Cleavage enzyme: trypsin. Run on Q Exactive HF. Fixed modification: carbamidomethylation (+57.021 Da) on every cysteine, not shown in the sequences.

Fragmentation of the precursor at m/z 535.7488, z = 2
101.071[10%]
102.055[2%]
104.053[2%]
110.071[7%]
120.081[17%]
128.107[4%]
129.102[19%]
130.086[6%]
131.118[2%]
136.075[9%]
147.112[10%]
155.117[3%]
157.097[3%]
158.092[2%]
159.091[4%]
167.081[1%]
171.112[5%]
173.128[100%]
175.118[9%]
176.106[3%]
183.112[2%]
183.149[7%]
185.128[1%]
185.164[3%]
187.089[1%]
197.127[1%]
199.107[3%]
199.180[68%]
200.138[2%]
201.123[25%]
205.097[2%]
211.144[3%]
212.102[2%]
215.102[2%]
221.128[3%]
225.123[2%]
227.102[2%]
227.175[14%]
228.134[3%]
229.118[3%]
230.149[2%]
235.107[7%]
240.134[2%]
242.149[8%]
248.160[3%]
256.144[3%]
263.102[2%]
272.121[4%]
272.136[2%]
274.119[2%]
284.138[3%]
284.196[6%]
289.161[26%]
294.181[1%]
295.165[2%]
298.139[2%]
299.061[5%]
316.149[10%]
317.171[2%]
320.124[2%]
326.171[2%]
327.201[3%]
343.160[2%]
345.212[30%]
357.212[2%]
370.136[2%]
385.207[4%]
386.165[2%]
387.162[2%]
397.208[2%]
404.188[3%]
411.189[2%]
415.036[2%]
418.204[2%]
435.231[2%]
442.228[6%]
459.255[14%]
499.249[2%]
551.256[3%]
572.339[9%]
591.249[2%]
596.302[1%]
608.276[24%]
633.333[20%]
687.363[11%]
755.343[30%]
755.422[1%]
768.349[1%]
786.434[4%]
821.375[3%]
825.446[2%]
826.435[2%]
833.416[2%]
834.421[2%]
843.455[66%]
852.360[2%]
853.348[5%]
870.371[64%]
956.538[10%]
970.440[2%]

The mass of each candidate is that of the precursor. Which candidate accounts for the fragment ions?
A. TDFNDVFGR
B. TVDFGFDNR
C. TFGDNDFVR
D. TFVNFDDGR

Answer: B, TVDFGFDNR. A count of matched b and y ions gives 1 for A, 9 for B, 1 for C and 1 for D.

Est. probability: 99%
Ions assigned: 120.081 (Imm-F) | 158.092 (y1-NH3+) | 173.128 (a2+) | 175.118 (y1+) | 183.112 (b2-H2O+) | 201.123 (b2+) | 205.097 (internal FG) | 215.102 (internal VD) | 235.107 (internal DF-CO) | 263.102 (internal DF) | 272.136 (y2-NH3+) | 289.161 (y2+) | 298.139 (b3-H2O+) | 316.149 (b3+) | 320.124 (internal DFG) | 387.162 (y3-NH3+) | 404.188 (y3+) | 551.256 (y4+) | 591.249 (y5-NH3+) | 608.276 (y5+) | 755.343 (y6+) | 852.360 (y7-H2O+) | 853.348 (y7-NH3+) | 870.371 (y7+)